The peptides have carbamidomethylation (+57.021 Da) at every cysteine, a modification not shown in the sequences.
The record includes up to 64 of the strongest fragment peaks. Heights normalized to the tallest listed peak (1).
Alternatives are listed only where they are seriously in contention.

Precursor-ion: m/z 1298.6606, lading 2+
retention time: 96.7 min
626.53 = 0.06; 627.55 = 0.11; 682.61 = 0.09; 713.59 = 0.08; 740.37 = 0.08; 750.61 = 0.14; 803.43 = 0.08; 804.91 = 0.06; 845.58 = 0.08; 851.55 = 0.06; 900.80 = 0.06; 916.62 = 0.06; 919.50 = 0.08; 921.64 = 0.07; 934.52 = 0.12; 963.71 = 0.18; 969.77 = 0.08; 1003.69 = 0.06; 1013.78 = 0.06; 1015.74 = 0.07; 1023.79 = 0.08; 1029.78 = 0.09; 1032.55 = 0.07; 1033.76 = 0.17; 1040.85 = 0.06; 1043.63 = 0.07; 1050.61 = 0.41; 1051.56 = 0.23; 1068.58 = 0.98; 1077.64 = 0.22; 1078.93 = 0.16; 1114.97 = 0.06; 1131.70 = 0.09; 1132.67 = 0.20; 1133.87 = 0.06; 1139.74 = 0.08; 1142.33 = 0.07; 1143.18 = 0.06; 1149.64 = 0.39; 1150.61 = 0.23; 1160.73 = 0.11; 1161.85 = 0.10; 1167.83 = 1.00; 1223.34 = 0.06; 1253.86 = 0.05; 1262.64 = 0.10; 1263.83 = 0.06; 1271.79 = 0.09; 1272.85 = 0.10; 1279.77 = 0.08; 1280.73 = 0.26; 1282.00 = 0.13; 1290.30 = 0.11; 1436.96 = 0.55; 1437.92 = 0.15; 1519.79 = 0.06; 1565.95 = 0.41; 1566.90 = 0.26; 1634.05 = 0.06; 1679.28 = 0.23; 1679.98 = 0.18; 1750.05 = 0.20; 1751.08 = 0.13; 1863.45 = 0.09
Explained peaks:
682.61,y6
963.71,y9 +PAI
1077.64,y10 +N
1436.96,y13 +FPD
1565.95,y14 +E
1750.05,y16 +AI
1160.73,b10
1519.79,b13 +FPD
1634.05,b14 +N
1271.79,y12-18
1272.85,y12-17
1013.78,b9-18
1003.69,a9
1132.67,a10
1279.77,a11
1161.85,b10 isotope
1437.92,y13 isotope
1566.90,y14 isotope
1751.08,y16 isotope
Candidates: {"WSSFPELAIEFPDNPAINNPLPK": "fairly high, 90%"}
Mods: none
Molecular formula: C122H178N28O35
Calculated monoisotopic mass: 2595.3009 Da
Precursor mass error: +2.2 ppm
Explained intensity: 31%
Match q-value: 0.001
Organism: Myxococcus xanthus
Observed mass: 2595.307 Da
Order not fixed by the main ion series: W1-L7, A8-I9, F11-D13, P15-I17, N18-K23

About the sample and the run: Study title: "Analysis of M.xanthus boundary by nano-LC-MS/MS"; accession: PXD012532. The sample material stems from Myxococcus xanthus DK 1622. Digestion enzyme: trypsin. The fragmentation method was CID, and the measurements were made on LTQ Orbitrap Velos. Fragment tolerance: 0.5 m/z.